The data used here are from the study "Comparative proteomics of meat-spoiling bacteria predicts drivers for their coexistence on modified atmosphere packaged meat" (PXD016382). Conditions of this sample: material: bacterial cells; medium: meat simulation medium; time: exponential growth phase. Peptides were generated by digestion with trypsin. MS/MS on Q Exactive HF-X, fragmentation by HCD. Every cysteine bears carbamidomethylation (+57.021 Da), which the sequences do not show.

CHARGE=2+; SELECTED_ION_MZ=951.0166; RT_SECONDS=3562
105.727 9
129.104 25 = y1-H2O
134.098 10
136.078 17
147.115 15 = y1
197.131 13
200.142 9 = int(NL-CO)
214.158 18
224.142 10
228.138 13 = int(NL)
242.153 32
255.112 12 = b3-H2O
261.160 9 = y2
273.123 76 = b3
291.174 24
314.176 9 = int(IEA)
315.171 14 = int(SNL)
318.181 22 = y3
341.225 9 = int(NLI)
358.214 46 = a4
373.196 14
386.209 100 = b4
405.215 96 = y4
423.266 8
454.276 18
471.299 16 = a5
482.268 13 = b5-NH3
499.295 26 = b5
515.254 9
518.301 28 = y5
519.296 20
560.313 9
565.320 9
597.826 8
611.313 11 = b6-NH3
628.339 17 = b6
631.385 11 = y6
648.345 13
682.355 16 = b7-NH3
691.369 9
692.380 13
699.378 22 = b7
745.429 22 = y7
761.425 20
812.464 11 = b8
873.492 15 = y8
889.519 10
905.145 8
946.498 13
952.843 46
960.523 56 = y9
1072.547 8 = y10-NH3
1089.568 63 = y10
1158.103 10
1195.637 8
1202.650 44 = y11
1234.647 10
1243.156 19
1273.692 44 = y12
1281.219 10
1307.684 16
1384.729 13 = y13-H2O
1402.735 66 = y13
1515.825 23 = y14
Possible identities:
#1 ASNLIEALESQNLISGNK [confident, 99%]
Modified residues: none; Calculated monoisotopic mass: 1899.9902 Da; Mass error: +15.0 ppm; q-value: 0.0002; Protein match: DNA translocase FtsK (RAK27_15675, A0AAW9K661); Location: 875-892